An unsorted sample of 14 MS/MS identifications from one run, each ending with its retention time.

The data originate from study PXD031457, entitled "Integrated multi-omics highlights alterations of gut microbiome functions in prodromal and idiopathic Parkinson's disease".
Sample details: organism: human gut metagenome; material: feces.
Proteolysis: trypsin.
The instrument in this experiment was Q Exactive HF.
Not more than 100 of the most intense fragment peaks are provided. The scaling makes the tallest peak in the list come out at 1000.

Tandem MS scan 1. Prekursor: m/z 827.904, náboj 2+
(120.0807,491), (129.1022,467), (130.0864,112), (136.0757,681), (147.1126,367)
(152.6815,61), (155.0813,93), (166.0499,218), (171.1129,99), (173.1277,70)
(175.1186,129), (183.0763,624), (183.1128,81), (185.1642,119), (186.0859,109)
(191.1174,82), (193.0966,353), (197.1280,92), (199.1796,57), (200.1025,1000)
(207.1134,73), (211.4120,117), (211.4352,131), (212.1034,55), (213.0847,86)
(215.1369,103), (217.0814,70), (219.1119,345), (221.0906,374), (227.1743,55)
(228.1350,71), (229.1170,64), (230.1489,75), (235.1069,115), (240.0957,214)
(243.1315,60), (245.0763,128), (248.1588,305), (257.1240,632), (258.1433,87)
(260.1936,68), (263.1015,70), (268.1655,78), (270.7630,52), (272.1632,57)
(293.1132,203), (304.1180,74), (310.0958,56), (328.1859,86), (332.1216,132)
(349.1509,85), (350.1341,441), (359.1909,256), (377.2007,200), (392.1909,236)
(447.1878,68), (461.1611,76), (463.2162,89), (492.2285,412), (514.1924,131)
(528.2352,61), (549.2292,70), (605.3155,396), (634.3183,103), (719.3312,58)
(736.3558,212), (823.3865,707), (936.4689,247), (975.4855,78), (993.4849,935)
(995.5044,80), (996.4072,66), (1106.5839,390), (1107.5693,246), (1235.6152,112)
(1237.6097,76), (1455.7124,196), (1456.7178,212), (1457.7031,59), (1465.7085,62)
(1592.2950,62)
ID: AQGYEIGISMLDETK
Est. probability: 99%
Runners-up: none
Peak labels: 147.1126: y1, 248.1588: y2, 377.2007: y3, 492.2285: y4, 605.3155: y5, 736.3558: y6, 823.3865: y7, 936.4689: y8, 993.4849: y9, 1106.5839: y10, 1235.6152: y11, 1455.7124: y13, 200.1025: b2, 257.1240: b3, 549.2292: b5, 719.3312: b7, 129.1022: y1-H2O, 130.0864: y1-NH3, 230.1489: y2-H2O, 359.1909: y3-H2O, 975.4855: y9-H2O, 183.0763: b2-NH3, 240.0957: b3-NH3, 171.1129: internal-IG, 186.0859: internal-QG, 193.0966: internal-GY-CO, 215.1369: internal-EI-CO, 217.0814: internal-DE-CO, 221.0906: internal-GY, 229.1170: internal-LD, 243.1315: internal-EI, 245.0763: internal-DE, 258.1433: internal-GIS, 293.1132: internal-YE, 332.1216: internal-GYE-H2O, 349.1509: internal-QGY, 350.1341: internal-GYE, 447.1878: internal-SMLD, 463.2162: internal-GYEI, 136.0757: immonium Y, 1107.5693: y10 isotope, 1456.7178: y13 isotope, 1457.7031: y13 2nd isotope
Elution time: 95.1 minutes

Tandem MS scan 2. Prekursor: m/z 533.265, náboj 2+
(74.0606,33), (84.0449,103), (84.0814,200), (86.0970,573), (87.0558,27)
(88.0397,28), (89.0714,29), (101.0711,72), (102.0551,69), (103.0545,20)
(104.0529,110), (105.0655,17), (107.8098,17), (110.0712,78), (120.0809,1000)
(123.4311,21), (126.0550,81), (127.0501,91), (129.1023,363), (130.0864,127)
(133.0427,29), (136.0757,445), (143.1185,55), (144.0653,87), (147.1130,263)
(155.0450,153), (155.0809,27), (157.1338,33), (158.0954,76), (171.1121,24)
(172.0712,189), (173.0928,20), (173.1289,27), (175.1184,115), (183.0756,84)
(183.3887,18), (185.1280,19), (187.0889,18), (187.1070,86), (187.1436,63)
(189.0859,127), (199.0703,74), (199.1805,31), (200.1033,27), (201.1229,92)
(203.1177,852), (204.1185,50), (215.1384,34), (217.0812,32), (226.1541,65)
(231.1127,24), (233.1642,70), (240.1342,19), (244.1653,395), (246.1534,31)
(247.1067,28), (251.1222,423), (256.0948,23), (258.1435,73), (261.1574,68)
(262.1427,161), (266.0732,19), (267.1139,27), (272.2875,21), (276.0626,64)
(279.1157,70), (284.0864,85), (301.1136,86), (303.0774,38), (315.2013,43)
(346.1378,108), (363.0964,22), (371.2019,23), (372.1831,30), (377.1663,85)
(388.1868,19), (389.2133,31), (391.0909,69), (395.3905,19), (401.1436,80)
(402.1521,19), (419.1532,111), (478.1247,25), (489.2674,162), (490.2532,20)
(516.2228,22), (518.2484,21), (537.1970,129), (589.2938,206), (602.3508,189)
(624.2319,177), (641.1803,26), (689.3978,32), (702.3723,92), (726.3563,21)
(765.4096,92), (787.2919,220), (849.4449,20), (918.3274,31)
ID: GNEYLSSAPK
Est. probability: 99%
Runners-up: none
Peak labels: 147.1130: y1, 244.1653: y2, 315.2013: y3, 489.2674: y5, 602.3508: y6, 765.4096: y7, 172.0712: b2, 301.1136: b3, 129.1023: y1-H2O, 130.0864: y1-NH3, 226.1541: y2-H2O, 155.0450: b2-NH3, 284.0864: b3-NH3, 84.0449: immonium E-H2O, 84.0814: immonium K-NH3, 86.0970: immonium L/I, 87.0558: immonium N, 102.0551: immonium E, 136.0757: immonium Y
Elution time: 39.3 minutes

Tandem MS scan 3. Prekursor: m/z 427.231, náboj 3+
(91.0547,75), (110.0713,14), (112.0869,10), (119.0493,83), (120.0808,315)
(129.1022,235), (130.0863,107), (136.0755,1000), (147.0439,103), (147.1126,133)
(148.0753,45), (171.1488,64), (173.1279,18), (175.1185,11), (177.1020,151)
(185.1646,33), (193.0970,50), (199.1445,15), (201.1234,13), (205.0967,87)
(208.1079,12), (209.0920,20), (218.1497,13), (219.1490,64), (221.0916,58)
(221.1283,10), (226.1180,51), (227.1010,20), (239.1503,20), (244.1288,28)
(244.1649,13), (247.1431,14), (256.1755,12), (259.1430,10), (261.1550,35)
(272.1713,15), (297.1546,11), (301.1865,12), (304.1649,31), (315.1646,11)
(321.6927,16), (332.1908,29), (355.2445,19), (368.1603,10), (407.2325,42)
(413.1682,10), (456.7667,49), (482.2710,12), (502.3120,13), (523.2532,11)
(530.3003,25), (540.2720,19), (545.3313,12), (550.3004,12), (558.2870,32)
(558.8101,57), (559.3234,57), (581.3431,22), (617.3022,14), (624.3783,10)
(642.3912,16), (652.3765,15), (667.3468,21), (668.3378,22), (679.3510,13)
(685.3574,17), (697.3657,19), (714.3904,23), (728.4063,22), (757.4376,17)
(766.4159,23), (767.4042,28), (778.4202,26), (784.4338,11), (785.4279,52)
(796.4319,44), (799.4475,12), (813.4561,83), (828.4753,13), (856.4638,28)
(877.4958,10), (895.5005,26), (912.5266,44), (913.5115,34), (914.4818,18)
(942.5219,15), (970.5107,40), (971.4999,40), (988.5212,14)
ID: YGFVVRPEANK
Est. probability: 99%
Runners-up: none
Peak labels: 147.1126: y1, 261.1550: y2, 332.1908: y3, 558.2870: y5, 714.3904: y6, 813.4561: y7, 407.2325: y7 2+, 912.5266: y8, 456.7667: y8 2+, 530.3003: y9 2+, 558.8101: y10 2+, 221.0916: b2, 368.1603: b3, 129.1022: y1-H2O, 130.0863: y1-NH3, 244.1288: y2-NH3, 315.1646: y3-NH3, 540.2720: y5-H2O, 697.3657: y6-NH3, 796.4319: y7-NH3, 895.5005: y8-NH3, 550.3004: y10-NH3 2+, 193.0970: a2, 171.1488: internal-VV-CO, 177.1020: internal-GF-CO, 199.1445: internal-VV, 205.0967: internal-GF, 209.0920: internal-PE-H2O, 219.1490: internal-FV-CO, 227.1010: internal-PE, 247.1431: internal-FV, 256.1755: internal-VR, 304.1649: internal-GFV, 355.2445: internal-VVR, 482.2710: internal-VRPE, 502.3120: internal-FVVR, 112.0869: immonium R-NH3, 120.0808: immonium F, 136.0755: immonium Y
Elution time: 54.4 minutes

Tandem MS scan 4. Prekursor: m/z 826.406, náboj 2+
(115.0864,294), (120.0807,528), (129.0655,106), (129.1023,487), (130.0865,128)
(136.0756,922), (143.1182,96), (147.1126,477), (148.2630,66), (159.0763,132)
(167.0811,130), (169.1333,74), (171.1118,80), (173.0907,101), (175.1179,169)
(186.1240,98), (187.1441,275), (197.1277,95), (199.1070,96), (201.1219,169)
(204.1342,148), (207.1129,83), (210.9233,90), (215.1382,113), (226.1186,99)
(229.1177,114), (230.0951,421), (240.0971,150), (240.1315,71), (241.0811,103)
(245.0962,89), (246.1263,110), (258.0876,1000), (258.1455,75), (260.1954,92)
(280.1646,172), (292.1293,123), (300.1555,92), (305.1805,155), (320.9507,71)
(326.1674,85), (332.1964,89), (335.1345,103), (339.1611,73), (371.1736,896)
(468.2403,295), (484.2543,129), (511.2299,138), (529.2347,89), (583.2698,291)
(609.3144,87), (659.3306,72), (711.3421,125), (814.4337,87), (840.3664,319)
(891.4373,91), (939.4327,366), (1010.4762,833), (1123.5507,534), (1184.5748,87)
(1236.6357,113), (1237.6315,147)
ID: GTPC[Carbamidomethyl]LIAVEQDYTGK
Est. probability: 99%
Runners-up: none
Peak labels: 147.1126: y1, 204.1342: y2, 305.1805: y3, 468.2403: y4, 583.2698: y5, 711.3421: y6, 840.3664: y7, 939.4327: y8, 1010.4762: y9, 1123.5507: y10, 1236.6357: y11, 159.0763: b2, 529.2347: b5, 1184.5748: b11, 129.1023: y1-H2O, 130.0865: y1-NH3, 186.1240: y2-H2O, 511.2299: b5-H2O, 300.1555: internal-AVE, 371.1736: internal-PC[Carbamidomethyl]L, 484.2543: internal-PC[Carbamidomethyl]LI, 136.0756: immonium Y, 1237.6315: y11 isotope
Elution time: 84.0 minutes

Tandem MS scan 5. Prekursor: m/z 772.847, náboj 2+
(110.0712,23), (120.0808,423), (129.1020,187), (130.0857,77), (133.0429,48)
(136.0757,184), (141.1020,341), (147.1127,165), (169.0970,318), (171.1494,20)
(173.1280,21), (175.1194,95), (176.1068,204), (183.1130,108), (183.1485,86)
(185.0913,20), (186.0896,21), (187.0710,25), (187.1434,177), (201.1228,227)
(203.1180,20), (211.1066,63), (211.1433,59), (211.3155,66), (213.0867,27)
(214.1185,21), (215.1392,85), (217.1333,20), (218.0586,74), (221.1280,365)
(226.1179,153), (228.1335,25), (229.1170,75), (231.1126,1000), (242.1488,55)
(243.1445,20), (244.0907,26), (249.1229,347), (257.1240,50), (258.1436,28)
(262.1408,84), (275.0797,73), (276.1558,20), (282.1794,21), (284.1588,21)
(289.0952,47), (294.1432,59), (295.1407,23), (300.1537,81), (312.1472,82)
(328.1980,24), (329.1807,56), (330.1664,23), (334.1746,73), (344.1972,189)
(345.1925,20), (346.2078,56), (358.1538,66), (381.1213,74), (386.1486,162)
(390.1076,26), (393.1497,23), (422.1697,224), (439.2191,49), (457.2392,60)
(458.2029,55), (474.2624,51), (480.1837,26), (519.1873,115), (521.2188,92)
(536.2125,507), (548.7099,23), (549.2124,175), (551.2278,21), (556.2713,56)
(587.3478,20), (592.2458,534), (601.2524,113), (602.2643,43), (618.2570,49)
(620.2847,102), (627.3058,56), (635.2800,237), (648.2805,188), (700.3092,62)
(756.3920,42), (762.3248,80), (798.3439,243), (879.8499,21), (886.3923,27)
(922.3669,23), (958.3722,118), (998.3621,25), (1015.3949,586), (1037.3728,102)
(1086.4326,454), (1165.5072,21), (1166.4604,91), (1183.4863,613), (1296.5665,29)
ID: FTLPAGC[Carbamidomethyl]YVNC[Carbamidomethyl]DK
Est. probability: 99%
Runners-up: none
Peak labels: 147.1127: y1, 262.1408: y2, 422.1697: y3, 536.2125: y4, 635.2800: y5, 798.3439: y6, 958.3722: y7, 1015.3949: y8, 1086.4326: y9, 1183.4863: y10, 592.2458: y10 2+, 1296.5665: y11, 249.1229: b2, 129.1020: y1-H2O, 130.0857: y1-NH3, 519.1873: y4-NH3, 618.2570: y5-NH3, 998.3621: y8-NH3, 1166.4604: y10-NH3, 231.1126: b2-H2O, 344.1972: b3-H2O, 221.1280: a2, 141.1020: internal-PA-CO, 169.0970: internal-PA, 183.1485: internal-LP-CO, 187.1434: internal-TL-CO, 211.1433: internal-LP, 214.1185: internal-VN, 215.1392: internal-TL, 218.0586: internal-GC[Carbamidomethyl], 226.1179: internal-PAG, 275.0797: internal-NC[Carbamidomethyl], 282.1794: internal-LPA, 289.0952: internal-AGC[Carbamidomethyl], 381.1213: internal-GC[Carbamidomethyl]Y, 386.1486: internal-PAGC[Carbamidomethyl], 390.1076: internal-NC[Carbamidomethyl]D, 480.1837: internal-GC[Carbamidomethyl]YV, 549.2124: internal-PAGC[Carbamidomethyl]Y, 648.2805: internal-PAGC[Carbamidomethyl]YV, 120.0808: immonium F, 133.0429: immonium C(cam), 136.0757: immonium Y
Elution time: 75.8 minutes

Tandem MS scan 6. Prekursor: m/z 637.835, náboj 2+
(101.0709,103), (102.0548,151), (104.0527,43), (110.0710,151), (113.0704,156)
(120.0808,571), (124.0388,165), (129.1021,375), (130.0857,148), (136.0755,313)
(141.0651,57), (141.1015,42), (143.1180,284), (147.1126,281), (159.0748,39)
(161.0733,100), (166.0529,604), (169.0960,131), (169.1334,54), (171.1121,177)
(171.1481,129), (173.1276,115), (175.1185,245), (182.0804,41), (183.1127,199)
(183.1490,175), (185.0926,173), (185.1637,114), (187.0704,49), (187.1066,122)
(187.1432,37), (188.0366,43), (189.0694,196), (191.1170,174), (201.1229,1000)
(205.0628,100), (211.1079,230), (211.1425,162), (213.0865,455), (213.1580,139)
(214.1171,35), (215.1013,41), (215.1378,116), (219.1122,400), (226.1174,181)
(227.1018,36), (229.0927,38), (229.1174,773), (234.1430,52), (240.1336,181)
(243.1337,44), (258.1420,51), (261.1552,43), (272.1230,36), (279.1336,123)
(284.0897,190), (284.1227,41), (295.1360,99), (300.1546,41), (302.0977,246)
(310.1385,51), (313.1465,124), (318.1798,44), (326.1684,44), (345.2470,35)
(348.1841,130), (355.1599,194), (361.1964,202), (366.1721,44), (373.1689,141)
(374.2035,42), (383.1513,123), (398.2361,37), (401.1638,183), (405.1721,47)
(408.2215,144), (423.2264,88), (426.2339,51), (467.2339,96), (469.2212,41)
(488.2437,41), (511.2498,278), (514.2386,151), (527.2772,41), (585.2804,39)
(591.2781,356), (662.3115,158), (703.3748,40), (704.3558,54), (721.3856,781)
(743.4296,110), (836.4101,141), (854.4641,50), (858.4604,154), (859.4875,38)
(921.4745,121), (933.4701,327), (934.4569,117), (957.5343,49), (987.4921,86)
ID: EVLPDPLYNSK
Est. probability: 99%
Runners-up: none
Peak labels: 147.1126: y1, 234.1430: y2, 348.1841: y3, 511.2498: y4, 721.3856: y6, 361.1964: y6 2+, 836.4101: y7, 933.4701: y8, 467.2339: y8 2+, 229.1174: b2, 129.1021: y1-H2O, 130.0857: y1-NH3, 703.3748: y6-H2O, 704.3558: y6-NH3, 211.1079: b2-H2O, 102.0548: a1, 201.1229: a2, 310.1385: internal-PDP, 326.1684: internal-LPD, 374.2035: internal-PLY, 423.2264: internal-LPDP, 488.2437: internal-PLYN, 136.0755: immonium Y
Elution time: 69.0 minutes

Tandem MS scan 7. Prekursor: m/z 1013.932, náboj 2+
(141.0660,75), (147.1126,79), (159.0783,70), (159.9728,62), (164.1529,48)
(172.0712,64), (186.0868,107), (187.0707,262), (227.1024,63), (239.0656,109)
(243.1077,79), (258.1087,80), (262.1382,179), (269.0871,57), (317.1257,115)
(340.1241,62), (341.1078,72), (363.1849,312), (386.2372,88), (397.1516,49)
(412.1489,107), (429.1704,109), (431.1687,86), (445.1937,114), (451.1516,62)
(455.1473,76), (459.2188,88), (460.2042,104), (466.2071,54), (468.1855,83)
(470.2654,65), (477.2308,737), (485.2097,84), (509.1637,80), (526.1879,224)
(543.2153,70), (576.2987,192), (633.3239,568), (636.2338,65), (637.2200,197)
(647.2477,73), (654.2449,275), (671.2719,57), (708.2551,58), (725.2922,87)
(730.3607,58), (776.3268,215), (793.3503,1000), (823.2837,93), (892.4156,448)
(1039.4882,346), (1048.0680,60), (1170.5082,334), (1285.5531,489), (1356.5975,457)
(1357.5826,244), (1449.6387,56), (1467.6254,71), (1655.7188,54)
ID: ADANGNQADMFVC[Carbamidomethyl]GVNTDK
Est. probability: 99%
Runners-up: none
Peak labels: 147.1126: y1, 262.1382: y2, 363.1849: y3, 477.2308: y4, 576.2987: y5, 633.3239: y6, 793.3503: y7, 892.4156: y8, 1039.4882: y9, 1170.5082: y10, 1285.5531: y11, 1356.5975: y12, 1655.7188: y15, 187.0707: b2, 258.1087: b3, 429.1704: b5, 543.2153: b6, 671.2719: b7, 459.2188: y4-H2O, 460.2042: y4-NH3, 776.3268: y7-NH3, 1467.6254: y13-NH3, 412.1489: b5-NH3, 526.1879: b6-NH3, 654.2449: b7-NH3, 725.2922: b8-NH3, 159.0783: a2, 172.0712: internal-NG, 186.0868: internal-AN, 243.1077: internal-NQ, 317.1257: internal-VC[Carbamidomethyl]G, 431.1687: internal-C[Carbamidomethyl]GVN, 1357.5826: y12 isotope
Elution time: 67.8 minutes

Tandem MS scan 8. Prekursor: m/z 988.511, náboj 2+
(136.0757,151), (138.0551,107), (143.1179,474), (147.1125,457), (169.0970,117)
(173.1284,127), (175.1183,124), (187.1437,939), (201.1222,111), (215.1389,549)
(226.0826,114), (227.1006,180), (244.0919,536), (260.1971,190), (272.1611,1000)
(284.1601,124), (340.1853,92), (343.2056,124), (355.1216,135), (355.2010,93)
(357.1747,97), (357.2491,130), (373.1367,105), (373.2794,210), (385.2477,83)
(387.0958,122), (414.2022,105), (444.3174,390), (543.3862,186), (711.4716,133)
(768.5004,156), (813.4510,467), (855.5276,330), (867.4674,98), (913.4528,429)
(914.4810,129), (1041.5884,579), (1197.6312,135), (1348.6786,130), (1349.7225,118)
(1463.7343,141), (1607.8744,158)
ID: TIGIQDC[Carbamidomethyl]FGESGPAVALLK
Est. probability: 99%
Runners-up: none
Peak labels: 147.1125: y1, 260.1971: y2, 373.2794: y3, 444.3174: y4, 543.3862: y5, 711.4716: y7, 768.5004: y8, 855.5276: y9, 1041.5884: y11, 1348.6786: y13, 1463.7343: y14, 215.1389: b2, 272.1611: b3, 385.2477: b4, 187.1437: a2, 357.2491: a4, 169.0970: internal-PA, 244.0919: internal-QD, 357.1747: internal-IQD, 414.2022: internal-GIQD
Elution time: 107.8 minutes

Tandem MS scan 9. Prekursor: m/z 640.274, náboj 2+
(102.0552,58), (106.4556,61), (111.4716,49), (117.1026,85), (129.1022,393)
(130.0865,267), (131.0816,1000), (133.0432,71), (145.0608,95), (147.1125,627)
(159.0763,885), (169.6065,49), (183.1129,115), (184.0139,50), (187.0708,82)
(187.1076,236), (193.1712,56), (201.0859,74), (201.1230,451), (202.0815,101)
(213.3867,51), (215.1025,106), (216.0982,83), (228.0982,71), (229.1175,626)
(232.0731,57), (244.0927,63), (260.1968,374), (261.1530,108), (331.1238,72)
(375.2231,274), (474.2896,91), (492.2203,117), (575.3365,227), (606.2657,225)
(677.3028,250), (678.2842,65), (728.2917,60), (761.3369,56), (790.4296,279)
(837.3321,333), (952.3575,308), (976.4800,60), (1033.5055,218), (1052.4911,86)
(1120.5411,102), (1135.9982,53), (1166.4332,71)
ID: IDVDC[Carbamidomethyl]ANC[Carbamidomethyl]ANK
Est. probability: 99%
Runners-up: none
Peak labels: 147.1125: y1, 261.1530: y2, 492.2203: y4, 606.2657: y5, 677.3028: y6, 837.3321: y7, 952.3575: y8, 229.1175: b2, 129.1022: y1-H2O, 130.0865: y1-NH3, 201.1230: a2, 133.0432: immonium C(cam)
Further peaks fit a co-eluting peptide: SASGGESQTVDIK [z=2] - 159.0763: b2, 260.1968: y2, 375.2231: y3, 474.2896: y4, 575.3365: y5, 790.4296: y7, 976.4800: y9, 1033.5055: y10, 1120.5411: y11
Elution time: 32.6 minutes

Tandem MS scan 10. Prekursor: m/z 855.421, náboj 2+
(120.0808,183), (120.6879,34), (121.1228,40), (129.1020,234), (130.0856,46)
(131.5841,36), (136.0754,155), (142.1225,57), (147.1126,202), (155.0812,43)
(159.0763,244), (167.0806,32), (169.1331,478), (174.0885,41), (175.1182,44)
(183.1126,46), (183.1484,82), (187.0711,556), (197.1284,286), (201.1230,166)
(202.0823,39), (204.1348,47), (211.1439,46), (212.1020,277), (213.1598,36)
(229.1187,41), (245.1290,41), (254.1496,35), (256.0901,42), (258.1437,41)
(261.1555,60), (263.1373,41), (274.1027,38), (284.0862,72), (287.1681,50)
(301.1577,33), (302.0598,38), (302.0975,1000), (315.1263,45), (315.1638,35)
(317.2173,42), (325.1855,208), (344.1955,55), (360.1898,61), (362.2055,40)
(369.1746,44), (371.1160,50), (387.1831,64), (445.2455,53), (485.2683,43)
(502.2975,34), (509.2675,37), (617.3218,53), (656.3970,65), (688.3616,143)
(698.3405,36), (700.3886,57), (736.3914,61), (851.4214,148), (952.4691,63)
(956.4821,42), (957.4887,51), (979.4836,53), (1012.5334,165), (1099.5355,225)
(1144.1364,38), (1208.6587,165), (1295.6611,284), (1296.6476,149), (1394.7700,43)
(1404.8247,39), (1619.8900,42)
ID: DADLPVFTYADQLNK
Est. probability: 99%
Runners-up: none
Peak labels: 147.1126: y1, 261.1555: y2, 502.2975: y4, 617.3218: y5, 688.3616: y6, 851.4214: y7, 952.4691: y8, 1099.5355: y9, 1295.6611: y11, 187.0711: b2, 302.0975: b3, 129.1020: y1-H2O, 130.0856: y1-NH3, 485.2683: y4-NH3, 284.0862: b3-H2O, 159.0763: a2, 274.1027: a3, 169.1331: internal-PV-CO, 183.1484: internal-LP-CO, 197.1284: internal-PV, 201.1230: internal-DL-CO, 211.1439: internal-LP, 229.1187: internal-DL, 315.1263: internal-ADQ, 344.1955: internal-PVF, 445.2455: internal-PVFT, 120.0808: immonium F, 136.0754: immonium Y, 1296.6476: y11 isotope
Elution time: 104.1 minutes

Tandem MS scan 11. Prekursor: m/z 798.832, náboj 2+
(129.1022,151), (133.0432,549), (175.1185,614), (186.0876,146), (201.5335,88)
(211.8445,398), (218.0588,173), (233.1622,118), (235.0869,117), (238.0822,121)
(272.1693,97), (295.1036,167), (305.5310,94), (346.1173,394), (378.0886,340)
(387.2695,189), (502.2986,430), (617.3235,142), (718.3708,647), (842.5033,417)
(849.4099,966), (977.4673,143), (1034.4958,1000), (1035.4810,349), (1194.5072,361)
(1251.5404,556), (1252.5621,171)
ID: ANC[Carbamidomethyl]GC[Carbamidomethyl]GQMTDDVIR
Est. probability: 99%
Runners-up: none
Peak labels: 175.1185: y1, 387.2695: y3, 502.2986: y4, 617.3235: y5, 718.3708: y6, 849.4099: y7, 977.4673: y8, 1034.4958: y9, 1251.5404: y11, 186.0876: b2, 346.1173: b3, 218.0588: internal-C[Carbamidomethyl]G, 378.0886: internal-C[Carbamidomethyl]GC[Carbamidomethyl], 133.0432: immonium C(cam), 1252.5621: y11 isotope
Elution time: 51.2 minutes

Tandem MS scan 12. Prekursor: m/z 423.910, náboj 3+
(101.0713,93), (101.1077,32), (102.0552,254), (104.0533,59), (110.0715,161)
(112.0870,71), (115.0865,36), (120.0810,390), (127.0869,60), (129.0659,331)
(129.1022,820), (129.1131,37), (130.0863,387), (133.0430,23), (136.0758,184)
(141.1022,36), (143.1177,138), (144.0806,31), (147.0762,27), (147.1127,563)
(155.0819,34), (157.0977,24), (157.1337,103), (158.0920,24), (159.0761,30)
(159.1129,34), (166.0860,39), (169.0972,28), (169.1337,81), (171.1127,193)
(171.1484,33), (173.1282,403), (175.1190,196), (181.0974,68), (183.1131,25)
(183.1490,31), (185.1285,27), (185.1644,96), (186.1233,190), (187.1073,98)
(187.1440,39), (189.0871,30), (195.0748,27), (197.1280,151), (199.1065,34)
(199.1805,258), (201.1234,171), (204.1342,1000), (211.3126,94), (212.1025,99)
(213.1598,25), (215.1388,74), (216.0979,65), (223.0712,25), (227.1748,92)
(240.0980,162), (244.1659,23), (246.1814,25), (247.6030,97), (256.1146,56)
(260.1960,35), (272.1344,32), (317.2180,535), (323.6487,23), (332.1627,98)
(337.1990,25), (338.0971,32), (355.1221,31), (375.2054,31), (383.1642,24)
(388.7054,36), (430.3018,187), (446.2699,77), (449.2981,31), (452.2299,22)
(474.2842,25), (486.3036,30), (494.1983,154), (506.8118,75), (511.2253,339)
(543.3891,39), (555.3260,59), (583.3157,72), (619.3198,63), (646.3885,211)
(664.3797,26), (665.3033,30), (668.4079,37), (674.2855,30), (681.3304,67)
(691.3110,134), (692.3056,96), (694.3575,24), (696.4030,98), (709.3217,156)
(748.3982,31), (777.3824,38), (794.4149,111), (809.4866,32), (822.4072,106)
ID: EQDRPTLIIGK
Est. probability: 99%
Runners-up: none
Peak labels: 147.1127: y1, 204.1342: y2, 317.2180: y3, 159.1129: y3 2+, 430.3018: y4, 543.3891: y5, 449.2981: y8 2+, 506.8118: y9 2+, 129.1022: y1-H2O, 130.0863: y1-NH3, 186.1233: y2-H2O, 187.1073: y2-NH3, 240.0980: b2-H2O, 355.1221: b3-H2O, 511.2253: b4-H2O, 256.1146: b4-H2O 2+, 709.3217: b6-H2O, 822.4072: b7-H2O, 102.0552: a1, 101.0713: immonium Q, 101.1077: immonium K, 112.0870: immonium R-NH3, 129.1131: immonium R
Elution time: 55.0 minutes

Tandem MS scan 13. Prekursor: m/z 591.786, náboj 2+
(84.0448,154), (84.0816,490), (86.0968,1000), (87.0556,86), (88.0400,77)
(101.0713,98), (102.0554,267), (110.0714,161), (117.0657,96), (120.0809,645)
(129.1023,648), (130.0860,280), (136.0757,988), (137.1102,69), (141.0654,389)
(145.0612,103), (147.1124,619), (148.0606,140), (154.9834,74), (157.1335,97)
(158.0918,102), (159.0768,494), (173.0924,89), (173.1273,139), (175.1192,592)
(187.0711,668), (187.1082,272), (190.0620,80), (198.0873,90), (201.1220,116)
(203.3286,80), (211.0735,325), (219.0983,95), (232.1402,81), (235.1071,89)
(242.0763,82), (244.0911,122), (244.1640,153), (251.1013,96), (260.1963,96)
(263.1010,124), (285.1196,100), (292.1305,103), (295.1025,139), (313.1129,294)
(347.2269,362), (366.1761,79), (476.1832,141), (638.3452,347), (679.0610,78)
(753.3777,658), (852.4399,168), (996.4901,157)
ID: ADGSVDYQSLK
Est. probability: 99%
Runners-up: none
Peak labels: 147.1124: y1, 260.1963: y2, 347.2269: y3, 638.3452: y5, 753.3777: y6, 852.4399: y7, 996.4901: y9, 187.0711: b2, 244.0911: b3, 129.1023: y1-H2O, 130.0860: y1-NH3, 313.1129: b4-H2O, 159.0768: a2, 117.0657: internal-GS-CO, 145.0612: internal-GS, 173.1273: internal-SL-CO, 187.1082: internal-SV, 201.1220: internal-SL, 292.1305: internal-YQ, 84.0448: immonium Q-NH3, 84.0816: immonium K-NH3, 86.0968: immonium L/I, 88.0400: immonium D, 101.0713: immonium Q, 136.0757: immonium Y
Elution time: 45.2 minutes

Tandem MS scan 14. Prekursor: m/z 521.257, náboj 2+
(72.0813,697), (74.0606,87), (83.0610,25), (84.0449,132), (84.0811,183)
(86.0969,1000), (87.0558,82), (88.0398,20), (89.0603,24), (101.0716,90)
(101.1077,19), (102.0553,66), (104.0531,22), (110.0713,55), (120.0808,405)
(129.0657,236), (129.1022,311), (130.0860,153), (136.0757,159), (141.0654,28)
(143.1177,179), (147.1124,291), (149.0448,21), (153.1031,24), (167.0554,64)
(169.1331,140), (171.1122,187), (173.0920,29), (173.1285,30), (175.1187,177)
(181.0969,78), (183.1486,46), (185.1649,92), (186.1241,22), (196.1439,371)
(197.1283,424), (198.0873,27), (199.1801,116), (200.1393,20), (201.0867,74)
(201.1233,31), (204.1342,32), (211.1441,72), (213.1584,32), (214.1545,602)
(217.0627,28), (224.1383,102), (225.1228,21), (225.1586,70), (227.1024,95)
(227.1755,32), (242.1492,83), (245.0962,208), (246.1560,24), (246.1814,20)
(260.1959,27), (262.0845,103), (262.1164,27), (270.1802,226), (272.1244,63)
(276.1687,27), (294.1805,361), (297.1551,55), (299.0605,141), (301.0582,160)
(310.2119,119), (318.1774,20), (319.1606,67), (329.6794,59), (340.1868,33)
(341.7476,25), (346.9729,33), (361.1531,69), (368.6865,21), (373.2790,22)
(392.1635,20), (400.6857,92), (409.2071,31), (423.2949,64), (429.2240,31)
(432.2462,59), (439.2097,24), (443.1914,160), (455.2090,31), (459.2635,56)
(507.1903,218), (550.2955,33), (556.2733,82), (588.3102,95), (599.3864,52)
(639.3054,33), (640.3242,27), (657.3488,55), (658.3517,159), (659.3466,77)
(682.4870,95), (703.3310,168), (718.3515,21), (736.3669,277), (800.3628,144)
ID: QIPM[Oxidation]FDFK
Est. probability: 99%
Runners-up: none
Peak labels: 147.1124: y1, 294.1805: y2, 409.2071: y3, 556.2733: y4, 800.3628: y6, 400.6857: y6 2+, 242.1492: b2, 129.1022: y1-H2O, 130.0860: y1-NH3, 276.1687: y2-H2O, 639.3054: y5-CH4SO, 736.3669: y6-CH4SO, 368.6865: y6-CH4SO 2+, 224.1383: b2-H2O, 225.1228: b2-NH3, 101.0716: a1, 214.1545: a2, 392.1635: internal-PM[Oxidation]F, 507.1903: internal-PM[Oxidation]FD, 84.0449: immonium Q-NH3, 84.0811: immonium K-NH3, 86.0969: immonium L/I, 88.0398: immonium D, 101.1077: immonium K, 104.0531: immonium M, 120.0808: immonium F
Elution time: 81.7 minutes